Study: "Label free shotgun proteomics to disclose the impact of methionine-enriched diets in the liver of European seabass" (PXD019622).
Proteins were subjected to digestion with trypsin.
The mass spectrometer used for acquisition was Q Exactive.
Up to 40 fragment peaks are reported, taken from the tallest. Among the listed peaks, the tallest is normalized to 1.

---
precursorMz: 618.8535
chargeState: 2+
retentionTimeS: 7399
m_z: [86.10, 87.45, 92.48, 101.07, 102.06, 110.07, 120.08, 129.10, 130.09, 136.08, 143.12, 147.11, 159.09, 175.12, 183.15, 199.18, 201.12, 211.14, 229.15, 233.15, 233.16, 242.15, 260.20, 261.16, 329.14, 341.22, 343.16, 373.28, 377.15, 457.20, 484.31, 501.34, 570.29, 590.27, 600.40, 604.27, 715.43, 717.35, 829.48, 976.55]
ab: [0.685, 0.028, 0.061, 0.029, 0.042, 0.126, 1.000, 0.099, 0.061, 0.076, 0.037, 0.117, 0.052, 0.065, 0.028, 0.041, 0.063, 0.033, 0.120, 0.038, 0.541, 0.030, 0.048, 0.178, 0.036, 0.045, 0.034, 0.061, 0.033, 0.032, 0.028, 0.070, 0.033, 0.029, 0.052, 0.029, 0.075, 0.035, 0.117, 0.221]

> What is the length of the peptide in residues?
10 residues.

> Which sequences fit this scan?
FLFNDVQLLK
Estimated confidence: 0.99
Other contenders: none found

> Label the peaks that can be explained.
immonium F: 120.08
immonium L/I: 86.10
a(2): 233.16
y(8): 976.55
b(2): 261.16
y(1): 147.11
y(7): 829.48
y(1)-H2O: 129.10
y(6): 715.43
y(4): 501.34
y(1)-NH3: 130.09
y(3): 373.28
y(5): 600.40
y(2): 260.20
VQL internal: 341.22
NDV internal: 329.14
DVQ internal: 343.16
FND internal: 377.15
NDVQ internal: 457.20
QL internal: 242.15
immonium Q: 101.07
y(4)-NH3: 484.31

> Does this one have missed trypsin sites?
None.

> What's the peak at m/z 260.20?
m/z 260.20 is y(2): the last 2 residues (LK), charge 1+.

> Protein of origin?
Plectin (A0A8C4ESC3), residues 637 to 646 (shared; other genes: 8).